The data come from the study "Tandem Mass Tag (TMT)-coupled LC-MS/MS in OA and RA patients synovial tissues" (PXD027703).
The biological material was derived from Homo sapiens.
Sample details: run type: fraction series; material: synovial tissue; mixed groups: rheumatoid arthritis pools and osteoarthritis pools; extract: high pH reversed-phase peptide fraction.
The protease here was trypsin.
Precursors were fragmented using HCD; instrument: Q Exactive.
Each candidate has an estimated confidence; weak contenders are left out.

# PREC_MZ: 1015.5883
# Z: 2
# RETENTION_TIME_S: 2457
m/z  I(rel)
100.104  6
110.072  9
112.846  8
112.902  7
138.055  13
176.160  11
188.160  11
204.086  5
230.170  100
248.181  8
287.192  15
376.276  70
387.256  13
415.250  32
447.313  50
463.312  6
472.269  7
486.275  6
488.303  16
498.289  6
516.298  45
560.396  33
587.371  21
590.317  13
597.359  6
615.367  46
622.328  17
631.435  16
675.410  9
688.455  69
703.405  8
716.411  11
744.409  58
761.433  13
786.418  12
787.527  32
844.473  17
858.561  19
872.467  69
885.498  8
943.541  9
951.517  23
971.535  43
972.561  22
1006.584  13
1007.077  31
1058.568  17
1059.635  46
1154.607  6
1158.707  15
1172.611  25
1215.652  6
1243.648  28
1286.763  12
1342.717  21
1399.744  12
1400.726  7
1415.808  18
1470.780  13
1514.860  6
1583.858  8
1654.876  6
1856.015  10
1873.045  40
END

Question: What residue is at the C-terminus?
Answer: Lysine (K)

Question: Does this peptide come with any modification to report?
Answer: Yes. Reportable: a TMT 6/10/11-plex tag on the N-terminus and a TMT 6/10/11-plex tag on K16.

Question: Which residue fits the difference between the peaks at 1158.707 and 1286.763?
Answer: With a residue mass of 128.059, glutamine (Q) matches the gap of 128.056.

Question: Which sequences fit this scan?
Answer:
1. (+229.16)-GQTVEQVSNAVGALAK(+229.16) (99%)

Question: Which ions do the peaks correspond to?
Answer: 230.170: intact tag; 287.192: b(1); 376.276: y(1); 387.256: a(2); 415.250: b(2); 447.313: y(2); 488.303: a(3); 498.289: b(3)-H2O; 516.298: b(3); 560.396: y(3); 587.371: a(4); 597.359: b(4)-H2O; 615.367: b(4); 631.435: y(4); 688.455: y(5); 716.411: a(5); 744.409: b(5); 787.527: y(6); 844.473: a(6); 858.561: y(7); 872.467: b(6); 943.541: a(7); 971.535: b(7); 1006.584: parent-H2O++; 1007.077: parent-NH3++; 1058.568: b(8); 1059.635: y(9); 1154.607: b(9)-H2O; 1158.707: y(10); 1172.611: b(9); 1215.652: a(10); 1243.648: b(10); 1286.763: y(11); 1342.717: b(11); 1399.744: b(12); 1415.808: y(12); 1470.780: b(13); 1583.858: b(14)